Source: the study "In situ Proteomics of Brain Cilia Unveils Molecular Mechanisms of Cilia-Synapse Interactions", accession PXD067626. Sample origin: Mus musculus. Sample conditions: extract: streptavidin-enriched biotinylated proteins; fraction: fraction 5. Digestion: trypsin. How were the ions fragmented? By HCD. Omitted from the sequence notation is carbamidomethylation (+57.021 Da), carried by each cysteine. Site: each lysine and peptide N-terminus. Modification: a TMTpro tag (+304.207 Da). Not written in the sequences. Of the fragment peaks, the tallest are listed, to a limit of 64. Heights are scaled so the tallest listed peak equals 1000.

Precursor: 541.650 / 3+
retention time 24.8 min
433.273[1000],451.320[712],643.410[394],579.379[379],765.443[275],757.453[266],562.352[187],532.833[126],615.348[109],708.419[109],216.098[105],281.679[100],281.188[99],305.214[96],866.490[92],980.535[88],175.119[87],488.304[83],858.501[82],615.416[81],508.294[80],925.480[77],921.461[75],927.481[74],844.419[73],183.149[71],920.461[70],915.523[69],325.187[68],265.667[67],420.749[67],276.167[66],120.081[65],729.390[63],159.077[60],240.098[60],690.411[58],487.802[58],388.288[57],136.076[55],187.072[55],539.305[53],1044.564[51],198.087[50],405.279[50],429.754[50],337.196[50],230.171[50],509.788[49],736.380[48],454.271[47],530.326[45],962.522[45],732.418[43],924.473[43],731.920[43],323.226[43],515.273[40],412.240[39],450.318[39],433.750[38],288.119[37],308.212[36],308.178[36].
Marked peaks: 451.320 = y1; 579.379 = y2; 708.419 = y3; 765.443 = y4; 866.490 = y5; 433.750 = y5(2+); 980.535 = y6; 433.273 = b1; 530.326 = b2; 643.410 = b3; 757.453 = b4; 858.501 = b5; 915.523 = b6; 1044.564 = b7; 562.352 = y2-NH3; 281.679 = y2-NH3(2+); 690.411 = y3-H2O; 962.522 = y6-H2O; 405.279 = a1; 615.416 = a3; 159.077 = TG internal; 187.072 = GE internal; 198.087 = NT-H2O internal; 216.098 = NT internal; 288.119 = TGE internal; 325.187 = PLN internal; 305.214 = whole tag
Top hit: QPLNTGEQK [secure, 99%]
Modified residues: only the fixed ones | Theoretical neutral mass: 1621.9285 Da | Bonds covered: 8 of 8 | From protein: Ubiquitin carboxyl-terminal hydrolase 34 (Usp34, Q6ZQ93) | Precursor neutral mass: 1621.928 Da